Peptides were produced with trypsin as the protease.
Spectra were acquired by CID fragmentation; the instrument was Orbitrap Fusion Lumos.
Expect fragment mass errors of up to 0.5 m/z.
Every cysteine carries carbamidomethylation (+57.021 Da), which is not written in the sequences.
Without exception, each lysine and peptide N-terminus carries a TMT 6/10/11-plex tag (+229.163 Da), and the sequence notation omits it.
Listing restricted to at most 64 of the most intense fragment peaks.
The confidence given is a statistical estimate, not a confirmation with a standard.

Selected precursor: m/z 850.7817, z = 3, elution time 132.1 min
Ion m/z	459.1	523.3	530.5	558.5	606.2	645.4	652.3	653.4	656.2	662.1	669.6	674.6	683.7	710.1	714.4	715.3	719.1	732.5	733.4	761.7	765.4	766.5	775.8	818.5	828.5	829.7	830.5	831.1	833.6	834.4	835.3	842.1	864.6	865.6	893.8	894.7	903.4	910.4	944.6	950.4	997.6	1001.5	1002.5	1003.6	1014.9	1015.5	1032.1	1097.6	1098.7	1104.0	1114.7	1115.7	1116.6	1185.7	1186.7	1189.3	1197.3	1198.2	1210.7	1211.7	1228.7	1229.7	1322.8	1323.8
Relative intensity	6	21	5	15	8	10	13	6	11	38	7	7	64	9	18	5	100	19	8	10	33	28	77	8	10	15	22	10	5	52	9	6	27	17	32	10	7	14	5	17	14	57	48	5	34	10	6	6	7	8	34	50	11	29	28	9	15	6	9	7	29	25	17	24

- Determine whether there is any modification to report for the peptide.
  Modifications to report: none.

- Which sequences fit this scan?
  DNVSSPGGATIHALHVLESGGFR (confident, 99%)

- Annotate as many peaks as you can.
  523.3: y5; 530.5: a3; 645.4: b4; 652.3: y6; 653.4: y6 M+1; 662.1: y12(2+); 674.6: b12-18(2+); 683.7: b12(2+); 714.4: b5-18; 715.3: b5-18 M+1; 719.1: b13(2+); 732.5: b5; 733.4: b5 M+1; 765.4: y7; 775.8: b14(2+); 864.6: y8; 865.6: y8 M+1; 893.8: b16(2+); 910.4: y18(2+); 944.6: y19-18(2+); 950.4: b17(2+); 1001.5: y9; 1014.9: b18(2+); 1098.7: b10-17; 1104.0: y22(2+); 1114.7: y10; 1185.7: y11; 1210.7: b11-18; 1228.7: b11; 1229.7: b11 M+1; 1322.8: y12

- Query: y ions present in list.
  y5, y6, y7, y8, y9, y10, y11, y12, y18 and y22.

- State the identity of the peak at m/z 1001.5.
  The annotation at m/z 1001.5 is y9, which stands for the last 9 residues (HVLESGGFR), charge 1+.

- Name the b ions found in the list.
  b4, b5, b11, b12, b13, b14, b16, b17 and b18.

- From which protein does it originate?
  Pyrroline-5-carboxylate reductase 1, mitochondrial (PYCR1, P32322), residues 229 to 251.